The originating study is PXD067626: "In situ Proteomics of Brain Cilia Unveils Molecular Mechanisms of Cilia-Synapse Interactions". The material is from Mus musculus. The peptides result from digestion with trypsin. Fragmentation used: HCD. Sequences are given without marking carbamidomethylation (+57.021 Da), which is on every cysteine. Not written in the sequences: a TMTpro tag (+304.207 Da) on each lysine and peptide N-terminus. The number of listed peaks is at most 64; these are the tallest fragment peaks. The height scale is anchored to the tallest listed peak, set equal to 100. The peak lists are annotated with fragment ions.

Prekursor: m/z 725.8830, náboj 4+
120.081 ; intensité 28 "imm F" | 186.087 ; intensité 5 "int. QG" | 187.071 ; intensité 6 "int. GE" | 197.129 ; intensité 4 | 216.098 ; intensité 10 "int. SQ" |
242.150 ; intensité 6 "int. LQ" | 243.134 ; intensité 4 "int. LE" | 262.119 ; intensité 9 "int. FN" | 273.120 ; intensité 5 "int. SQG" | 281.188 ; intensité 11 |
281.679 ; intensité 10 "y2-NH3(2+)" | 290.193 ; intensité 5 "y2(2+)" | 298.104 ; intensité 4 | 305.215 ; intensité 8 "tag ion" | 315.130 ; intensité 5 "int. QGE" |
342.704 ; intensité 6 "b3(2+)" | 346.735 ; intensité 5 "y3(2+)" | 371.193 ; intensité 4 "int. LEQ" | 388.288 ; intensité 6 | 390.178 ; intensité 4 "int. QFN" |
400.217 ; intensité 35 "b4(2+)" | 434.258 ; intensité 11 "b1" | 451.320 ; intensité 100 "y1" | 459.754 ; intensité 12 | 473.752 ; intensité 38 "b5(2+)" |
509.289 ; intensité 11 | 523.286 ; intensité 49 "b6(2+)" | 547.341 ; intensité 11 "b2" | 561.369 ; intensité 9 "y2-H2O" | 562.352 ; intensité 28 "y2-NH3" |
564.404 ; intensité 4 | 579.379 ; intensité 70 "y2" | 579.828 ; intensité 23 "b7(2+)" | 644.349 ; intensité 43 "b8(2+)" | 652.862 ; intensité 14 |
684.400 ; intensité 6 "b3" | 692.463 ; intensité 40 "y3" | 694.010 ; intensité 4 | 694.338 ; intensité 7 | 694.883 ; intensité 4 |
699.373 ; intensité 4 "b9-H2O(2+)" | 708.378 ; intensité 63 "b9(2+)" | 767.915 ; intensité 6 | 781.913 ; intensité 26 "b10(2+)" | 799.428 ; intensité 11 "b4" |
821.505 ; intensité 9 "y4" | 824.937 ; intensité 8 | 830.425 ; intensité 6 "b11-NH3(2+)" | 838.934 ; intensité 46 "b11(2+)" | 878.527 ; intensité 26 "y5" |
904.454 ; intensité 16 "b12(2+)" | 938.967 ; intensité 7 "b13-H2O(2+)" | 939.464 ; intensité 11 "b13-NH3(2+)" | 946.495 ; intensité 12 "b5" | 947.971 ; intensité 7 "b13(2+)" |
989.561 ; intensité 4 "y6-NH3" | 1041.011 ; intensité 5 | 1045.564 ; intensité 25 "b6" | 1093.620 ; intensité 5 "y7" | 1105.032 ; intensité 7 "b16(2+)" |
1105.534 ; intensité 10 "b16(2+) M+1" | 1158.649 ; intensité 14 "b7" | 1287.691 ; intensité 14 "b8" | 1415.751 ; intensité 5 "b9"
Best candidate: EIHDFVLEQFNMSQGELQK - high
Mods: only the fixed ones
Elemental formula: C117[13C]14H204N28[15N]4O39S
Calculated mass: 2899.5035 Da
Precursor error: -0.2 ppm
Bond coverage: 18 of 18
Protein match: Phosphatidylinositol 4-kinase alpha (Pi4ka, E9Q3L2)
Organism: Mus musculus
Neutral mass: 2899.503 Da
Order taken from the database: none